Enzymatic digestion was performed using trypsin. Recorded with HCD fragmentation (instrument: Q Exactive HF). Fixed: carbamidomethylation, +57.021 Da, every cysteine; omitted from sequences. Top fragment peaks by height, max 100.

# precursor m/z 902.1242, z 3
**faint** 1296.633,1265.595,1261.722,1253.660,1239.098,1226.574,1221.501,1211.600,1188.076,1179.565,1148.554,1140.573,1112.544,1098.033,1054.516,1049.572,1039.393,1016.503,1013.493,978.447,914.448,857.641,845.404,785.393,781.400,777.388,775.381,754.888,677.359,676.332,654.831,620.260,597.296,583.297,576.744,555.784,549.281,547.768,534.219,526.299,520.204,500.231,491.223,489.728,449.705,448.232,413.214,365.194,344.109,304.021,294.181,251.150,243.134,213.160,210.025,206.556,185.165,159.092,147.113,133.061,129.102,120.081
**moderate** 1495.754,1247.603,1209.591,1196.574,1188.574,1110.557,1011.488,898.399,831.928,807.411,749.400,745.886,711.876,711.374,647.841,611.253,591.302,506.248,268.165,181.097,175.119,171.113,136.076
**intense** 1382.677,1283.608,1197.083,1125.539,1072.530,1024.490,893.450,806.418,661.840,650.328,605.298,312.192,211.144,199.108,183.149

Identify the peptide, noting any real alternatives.
LPTPTYGDLNHLVSATMSGVTTCLR (prob. 0.99)

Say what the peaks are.
175.119 y1 | 448.232 y3 | 549.281 y4 | 650.328 y5 | 749.400 y6 | 806.418 y7 | 893.450 y8 | 1024.490 y9 | 1125.539 y10 | 1196.574 y11 | 1283.608 y12 | 1382.677 y13 | 1495.754 y14 | 1016.503 y19^2 | 1098.033 y20^2 | 1148.554 y21^2 | 1197.083 y22^2 | 1247.603 y23^2 | 211.144 b2 | 312.192 b3 | 845.404 b8 | 1072.530 b10 | 1209.591 b11 | 605.298 b11^2 | 661.840 b12^2 | 711.374 b13^2 | 754.888 b14^2 | 1188.076 y22-18^2 | 1188.574 y22-17^2 | 1239.098 y23-17^2 | 294.181 b3-18 | 1054.516 b10-18 | 745.886 b14-18^2 | 781.400 b15-18^2 | 831.928 b16-18^2 | 183.149 a2 | 171.113 PT-28 internal | 181.097 PT-18 internal | 185.165 LV-28 internal | 199.108 PT internal | 213.160 LV internal | 251.150 HL internal | 365.194 LNH internal | 534.219 PTYGD internal | 136.076 immonium Y | 711.876 b13^2 M+1

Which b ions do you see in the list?
b2, b3, b8, b10, b11, b12, b13 and b14.

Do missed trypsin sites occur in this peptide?
Missed sites: 0.